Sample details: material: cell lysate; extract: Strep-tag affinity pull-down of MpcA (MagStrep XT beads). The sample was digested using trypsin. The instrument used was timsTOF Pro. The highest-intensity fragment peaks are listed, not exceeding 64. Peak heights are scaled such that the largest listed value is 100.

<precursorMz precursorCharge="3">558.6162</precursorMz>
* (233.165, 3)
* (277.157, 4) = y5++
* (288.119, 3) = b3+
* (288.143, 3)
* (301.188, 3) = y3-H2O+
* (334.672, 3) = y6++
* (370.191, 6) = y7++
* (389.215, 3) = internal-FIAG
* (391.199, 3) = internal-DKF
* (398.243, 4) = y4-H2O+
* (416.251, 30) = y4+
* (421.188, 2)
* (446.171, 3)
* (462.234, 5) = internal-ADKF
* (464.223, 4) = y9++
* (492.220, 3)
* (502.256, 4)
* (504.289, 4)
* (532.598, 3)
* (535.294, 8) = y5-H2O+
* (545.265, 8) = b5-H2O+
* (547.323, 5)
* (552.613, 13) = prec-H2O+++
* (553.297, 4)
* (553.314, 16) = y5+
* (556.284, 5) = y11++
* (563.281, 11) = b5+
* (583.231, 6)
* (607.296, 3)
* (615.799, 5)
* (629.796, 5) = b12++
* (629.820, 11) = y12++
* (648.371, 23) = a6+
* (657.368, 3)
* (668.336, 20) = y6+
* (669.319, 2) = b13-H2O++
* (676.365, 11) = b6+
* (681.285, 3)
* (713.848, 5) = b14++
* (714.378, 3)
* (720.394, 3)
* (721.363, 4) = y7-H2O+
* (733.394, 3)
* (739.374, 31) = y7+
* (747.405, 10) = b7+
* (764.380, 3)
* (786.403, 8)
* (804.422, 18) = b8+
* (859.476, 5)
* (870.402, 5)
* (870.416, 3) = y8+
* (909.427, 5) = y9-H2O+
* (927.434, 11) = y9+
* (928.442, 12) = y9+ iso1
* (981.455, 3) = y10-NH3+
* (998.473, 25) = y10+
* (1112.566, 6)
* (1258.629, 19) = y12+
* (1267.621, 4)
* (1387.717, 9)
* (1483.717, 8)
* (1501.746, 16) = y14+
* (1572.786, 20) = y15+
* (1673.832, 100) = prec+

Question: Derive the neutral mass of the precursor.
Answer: Result 1672.827 Da; calc: (m/z − 1.00728) × 3.

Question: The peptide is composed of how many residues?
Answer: 16 residues.

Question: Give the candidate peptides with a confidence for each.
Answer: TADKFIAGMADHPATK (prob. 99%)

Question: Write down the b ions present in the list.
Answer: b3, b5, b6, b7, b8, b12 and b14.

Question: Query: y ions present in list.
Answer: y4, y5, y6, y7, y8, y9, y10, y11, y12, y14 and y15.

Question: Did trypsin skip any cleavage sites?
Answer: 1, C-terminal to K4.

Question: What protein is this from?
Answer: UPF0173 metal-dependent hydrolase BruAb2_0628 (BruAb2_0628, Q577Z5), residues 208 to 223.